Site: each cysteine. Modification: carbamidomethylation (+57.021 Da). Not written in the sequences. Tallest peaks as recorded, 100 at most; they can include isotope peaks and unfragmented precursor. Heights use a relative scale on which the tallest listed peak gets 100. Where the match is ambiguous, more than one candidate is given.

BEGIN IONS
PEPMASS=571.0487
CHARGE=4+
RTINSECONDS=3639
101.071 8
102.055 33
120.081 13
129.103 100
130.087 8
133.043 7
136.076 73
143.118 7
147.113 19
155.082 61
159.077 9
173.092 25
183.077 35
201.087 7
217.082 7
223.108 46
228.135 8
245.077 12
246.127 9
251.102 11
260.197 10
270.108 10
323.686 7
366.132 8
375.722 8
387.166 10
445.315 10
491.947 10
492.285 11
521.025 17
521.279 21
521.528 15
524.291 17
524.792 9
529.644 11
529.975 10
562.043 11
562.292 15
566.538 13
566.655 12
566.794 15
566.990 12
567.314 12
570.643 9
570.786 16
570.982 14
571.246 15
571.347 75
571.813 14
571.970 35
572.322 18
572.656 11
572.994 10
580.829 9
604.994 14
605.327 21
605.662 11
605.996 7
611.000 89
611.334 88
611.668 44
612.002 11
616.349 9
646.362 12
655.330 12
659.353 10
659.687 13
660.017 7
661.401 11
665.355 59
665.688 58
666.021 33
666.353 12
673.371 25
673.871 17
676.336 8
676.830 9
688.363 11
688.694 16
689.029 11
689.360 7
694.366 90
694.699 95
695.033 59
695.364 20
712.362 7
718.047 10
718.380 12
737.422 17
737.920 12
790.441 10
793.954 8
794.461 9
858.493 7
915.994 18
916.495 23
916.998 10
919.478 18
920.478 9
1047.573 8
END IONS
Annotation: 147.113 is y1 +K, 260.197 is y2 +L, 445.315 is y4 +GK, 790.441 is y7 +ESE, 919.478 is y8 +E, 1047.573 is y9 +K, 524.291 is y9²⁺, 580.829 is y10²⁺ +I, 616.349 is y11²⁺ +A, 673.371 is y12²⁺ +N, 737.422 is y13²⁺ +K, 491.947 is y13³⁺, 793.954 is y14²⁺ +I, 529.644 is y14³⁺, 858.493 is y15²⁺ +E, 915.994 is y16²⁺ +D, 611.000 is y16³⁺, 665.355 is y17³⁺ +Y, 694.366 is y18³⁺ +S, 521.025 is y18⁴⁺, 718.047 is y19³⁺ +A, 201.087 is b2 +EA, 712.362 is b19³⁺, 129.103 is y1-H2O, 130.087 is y1-NH3, 183.077 is b2-H2O, 270.108 is b3-H2O, 102.055 is a1, 173.092 is a2, 566.538 is p-H2O⁴⁺, 566.794 is p-NH3⁴⁺, 159.077 is int AS, 217.082 is int ES, 223.108 is int SY-CO, 245.077 is int DE, 251.102 is int SY, 366.132 is int SYD, 136.076 is immonium Y, 492.285 is y13³⁺+i, 521.279 is y18⁴⁺+i, 521.528 is y18⁴⁺+2i, 524.792 is y9²⁺+i, 529.975 is y14³⁺+i, 611.334 is y16³⁺+i, 611.668 is y16³⁺+2i, 612.002 is y16³⁺+3i, 665.688 is y17³⁺+i, 666.021 is y17³⁺+2i, 666.353 is y17³⁺+3i, 673.871 is y12²⁺+i, 694.699 is y18³⁺+i, 695.033 is y18³⁺+2i, 695.364 is y18³⁺+3i, 718.380 is y19³⁺+i, 737.920 is y13²⁺+i, 794.461 is y14²⁺+i, 916.495 is y16²⁺+i, 916.998 is y16²⁺+2i, 920.478 is y8+i
Plausible peptides:
* EASYDEIKNAIKEESEGKLK: 99%
Monoisotopic mass: 2280.1485 Da
Cleavages seen: 16 of 19
Observed mass: 2280.166 Da

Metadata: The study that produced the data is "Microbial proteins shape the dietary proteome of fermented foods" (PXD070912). The sample was digested using trypsin. The mass spectrometer used was Orbitrap Exploris 480, with HCD as the fragmentation method.